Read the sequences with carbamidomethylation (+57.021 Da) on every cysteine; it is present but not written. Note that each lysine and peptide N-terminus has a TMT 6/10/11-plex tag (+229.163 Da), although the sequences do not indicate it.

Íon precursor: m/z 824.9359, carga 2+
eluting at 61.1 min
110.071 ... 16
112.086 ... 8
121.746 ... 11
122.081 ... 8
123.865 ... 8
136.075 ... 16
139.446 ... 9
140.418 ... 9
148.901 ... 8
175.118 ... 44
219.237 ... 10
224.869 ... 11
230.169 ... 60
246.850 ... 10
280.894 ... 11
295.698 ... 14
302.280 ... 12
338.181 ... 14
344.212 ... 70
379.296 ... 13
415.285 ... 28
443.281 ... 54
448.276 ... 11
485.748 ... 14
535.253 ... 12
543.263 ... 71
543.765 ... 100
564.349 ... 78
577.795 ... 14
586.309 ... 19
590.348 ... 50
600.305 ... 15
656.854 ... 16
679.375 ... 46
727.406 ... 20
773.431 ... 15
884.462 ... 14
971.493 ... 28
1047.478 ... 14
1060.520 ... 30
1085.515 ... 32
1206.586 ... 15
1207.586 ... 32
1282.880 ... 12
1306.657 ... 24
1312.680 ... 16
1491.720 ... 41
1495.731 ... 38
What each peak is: 175.118 is y1 +R, 338.181 is y2 +Y, 564.349 is y4 +II, 679.375 is y5 +D, 1206.586 is y9, 344.212 is b1 +N, 443.281 is b2 +V, 590.348 is b3 +F, 727.406 is b4 +H, 485.748 is b6^2+ +QD, 1085.515 is b7 +D, 543.263 is b7^2+, 415.285 is a2, 110.071 is immonium H, 112.086 is immonium R-NH3, 136.075 is immonium Y, 230.169 is intact tag
Suggested sequence: NVFHQDDIIYR (confidence 99%)
Calculated mass: 1647.8572 Da
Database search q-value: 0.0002
Organism: Felis catus

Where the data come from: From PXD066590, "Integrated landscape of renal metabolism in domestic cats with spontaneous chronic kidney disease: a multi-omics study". The sample derives from Felis catus. Experimental condition: material: kidney cortex. Enzymatic digestion was performed using trypsin. The instrument in this experiment was Orbitrap Fusion Lumos.